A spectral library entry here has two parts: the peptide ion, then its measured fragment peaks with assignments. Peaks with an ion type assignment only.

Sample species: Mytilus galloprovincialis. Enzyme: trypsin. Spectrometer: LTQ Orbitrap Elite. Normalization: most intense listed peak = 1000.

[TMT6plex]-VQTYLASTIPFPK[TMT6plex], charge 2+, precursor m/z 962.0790
473.33	1000 = y2
230.17	850 = whole tag
717.45	511 = y4
721.41	393 = b4
834.50	346 = b5
558.35	302 = b3
905.54	271 = b6
329.24	262 = b1
457.30	249 = b2
301.25	233 = a1
1075.60	224 = b8-H2O
693.42	157 = a4
530.35	141 = a3
992.57	138 = b7
376.28	122 = y1
620.40	109 = y3
1093.61	107 = b8
136.08	62 = imm Y
974.55	58 = b7-H2O
806.50	57 = a5
877.54	42 = a6
429.31	39 = a2
703.40	38 = b4-H2O
230.12	36 = internal QT
265.12	34 = internal TY
540.34	32 = b3-H2O
How sure: confident